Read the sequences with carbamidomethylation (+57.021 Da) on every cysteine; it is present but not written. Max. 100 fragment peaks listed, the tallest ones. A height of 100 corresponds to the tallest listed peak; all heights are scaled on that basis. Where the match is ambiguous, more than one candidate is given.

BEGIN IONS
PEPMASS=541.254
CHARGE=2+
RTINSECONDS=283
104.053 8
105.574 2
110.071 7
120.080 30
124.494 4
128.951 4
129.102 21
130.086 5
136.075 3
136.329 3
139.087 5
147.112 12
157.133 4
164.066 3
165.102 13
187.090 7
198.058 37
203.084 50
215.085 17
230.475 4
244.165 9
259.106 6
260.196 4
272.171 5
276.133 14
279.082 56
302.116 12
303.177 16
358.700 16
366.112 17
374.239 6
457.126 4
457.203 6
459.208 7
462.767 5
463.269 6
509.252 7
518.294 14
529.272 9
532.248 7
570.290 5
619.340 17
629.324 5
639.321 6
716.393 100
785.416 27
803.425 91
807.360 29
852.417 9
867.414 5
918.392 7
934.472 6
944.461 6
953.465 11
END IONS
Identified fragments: y7 716.393, y8 803.425, b2 279.082, y8-H2O 785.416, y1-H2O 129.102, y6 619.340, b2-CH4SO 215.085, b3 366.112, y7 2+ 358.700, y5 518.294, y1 147.112, b3-CH4SO 302.116, Imm-M 104.053, parent-H2O 2+ 532.248, parent-CH4SO 2+ 509.252, int GSN 259.106, int PTGSN 457.203, y3 374.239, y9 934.472, int PTGSNL 570.290, y1-NH3 130.086, y2 260.196
Top candidate: M[Oxidation]MSPTGSNLK (80%); or MM[Oxidation]SPTGSNLK (15%)
These differ only in where the modification sits.

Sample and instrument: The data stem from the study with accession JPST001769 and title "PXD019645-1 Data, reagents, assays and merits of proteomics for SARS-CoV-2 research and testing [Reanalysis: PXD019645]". Cell line proteomes, likely fractionated for deep coverage and in part stable isotope labelled; LC-MS/MS on Orbitrap Fusion Lumos; reprocessed with MaxQuant. Proteins were proteolysed with trypsin. Measurements were performed with Orbitrap Fusion Lumos as the instrument.